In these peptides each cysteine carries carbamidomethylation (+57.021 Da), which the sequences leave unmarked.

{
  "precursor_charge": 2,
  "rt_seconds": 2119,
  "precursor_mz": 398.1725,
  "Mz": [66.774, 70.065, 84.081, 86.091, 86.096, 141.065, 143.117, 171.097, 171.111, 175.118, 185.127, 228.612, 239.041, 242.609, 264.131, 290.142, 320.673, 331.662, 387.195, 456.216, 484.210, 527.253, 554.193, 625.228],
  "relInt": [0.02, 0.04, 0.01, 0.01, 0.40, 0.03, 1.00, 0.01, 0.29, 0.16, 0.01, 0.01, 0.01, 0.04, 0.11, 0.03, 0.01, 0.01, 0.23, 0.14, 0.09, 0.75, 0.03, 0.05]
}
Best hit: GLAS[+79.9663]PDR (0.99)
Error: -2.4 ppm
Share of listed intensity explained: 93%
Bonds covered: 5 of 6
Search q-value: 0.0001
Measured neutral mass: 794.330 Da
Assignments:
175.118 y(1)
290.142 y(2)
387.195 y(3)
554.193 y(4)
625.228 y(5)
171.111 b(2)
456.216 y(4)-H3PO4
228.612 y(4)-H3PO4++
527.253 y(5)-H3PO4
264.131 y(5)-H3PO4++
320.673 y(6)-H3PO4++
143.117 a(2)
185.127 int(LA)
239.041 int(AS[+79.9663])
70.065 immonium P
86.096 immonium L/I

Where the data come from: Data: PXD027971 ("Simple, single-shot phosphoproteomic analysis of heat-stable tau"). Organisms in this study: Macaca mulatta and Rattus norvegicus. The enzyme used for digestion was trypsin. Acquisition was done on Q Exactive.